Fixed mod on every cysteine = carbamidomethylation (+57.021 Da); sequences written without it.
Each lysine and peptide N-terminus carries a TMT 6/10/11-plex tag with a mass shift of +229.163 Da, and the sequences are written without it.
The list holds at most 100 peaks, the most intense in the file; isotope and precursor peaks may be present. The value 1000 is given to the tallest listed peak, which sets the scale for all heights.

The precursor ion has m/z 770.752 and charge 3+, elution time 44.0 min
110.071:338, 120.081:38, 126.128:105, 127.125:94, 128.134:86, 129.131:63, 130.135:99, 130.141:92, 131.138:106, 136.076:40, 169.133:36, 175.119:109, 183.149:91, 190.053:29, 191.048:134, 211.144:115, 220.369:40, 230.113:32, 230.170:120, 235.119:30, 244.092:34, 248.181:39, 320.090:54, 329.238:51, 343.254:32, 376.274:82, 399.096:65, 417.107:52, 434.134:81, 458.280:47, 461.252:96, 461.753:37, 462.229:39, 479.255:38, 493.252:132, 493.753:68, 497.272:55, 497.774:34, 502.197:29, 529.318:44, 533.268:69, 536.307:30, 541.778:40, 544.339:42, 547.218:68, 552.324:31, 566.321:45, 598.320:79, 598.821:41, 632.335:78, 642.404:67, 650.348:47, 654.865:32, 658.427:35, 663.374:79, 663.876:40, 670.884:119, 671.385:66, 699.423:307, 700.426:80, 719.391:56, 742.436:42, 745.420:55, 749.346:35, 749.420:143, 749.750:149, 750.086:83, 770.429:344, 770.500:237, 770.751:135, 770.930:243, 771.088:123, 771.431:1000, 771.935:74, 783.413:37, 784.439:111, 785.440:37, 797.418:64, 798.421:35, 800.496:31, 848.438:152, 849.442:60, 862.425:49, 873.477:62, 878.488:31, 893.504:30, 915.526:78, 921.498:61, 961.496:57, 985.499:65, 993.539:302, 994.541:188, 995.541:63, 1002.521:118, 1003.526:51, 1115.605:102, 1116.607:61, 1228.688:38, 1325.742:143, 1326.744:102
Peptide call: M(+15.99)SLAAEHPLIEQLVAGTER
ID confidence: 99%
Modifications: oxidation on M1
Formula: C97[13C]4H169N26[15N]O32S
Share of listed intensity explained: 43%
Bond coverage: 12 of 18
Taxon: Oceanidesulfovibrio marinus
Peptide ends: one end was not made by the enzyme
Stretches of unproven order: M1-A5, G16-E18
Peak annotations: 110.071 is Imm-H | 126.128 is tag reporter | 127.125 is tag reporter | 128.134 is tag reporter | 129.131 is tag reporter | 130.135 is tag reporter | 130.141 is tag reporter | 131.138 is tag reporter | 175.119 is y1 | 230.113 is int(AGT) | 230.170 is whole tag | 462.229 is y4 | 493.252 is b7^2 | 493.753 is b7^2 M+1 | 533.268 is y5 | 541.778 is b8^2 | 598.320 is b9^2 | 598.821 is b9^2 M+1 | 632.335 is y6 | 654.865 is b10^2 | 663.374 is y12^2 | 663.876 is y12^2 M+1 | 719.391 is b5 | 745.420 is y7 | 749.420 is p-CH4SO^3 | 749.750 is p-CH4SO^3 M+1 | 750.086 is p-CH4SO^3 M+2 | 770.751 is p^3 | 771.088 is p^3 M+1 | 783.413 is b12^2 | 784.439 is b6-CH4SO | 785.440 is b6-CH4SO M+1 | 848.438 is b6 | 849.442 is b6 M+1 | 873.477 is y8 | 921.498 is b7-CH4SO | 985.499 is b7 | 1002.521 is y9 | 1003.526 is y9 M+1 | 1115.605 is y10 | 1116.607 is y10 M+1 | 1228.688 is y11 | 1325.742 is y12 | 1326.744 is y12 M+1

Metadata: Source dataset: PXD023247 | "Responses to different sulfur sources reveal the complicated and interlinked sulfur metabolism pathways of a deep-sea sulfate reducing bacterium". The sample comes from Oceanidesulfovibrio marinus. Recorded for this sample: run type: fraction series; strain: CS1; material: cells. The digestion used trypsin. Precursors were fragmented using HCD; instrument: Q Exactive Plus.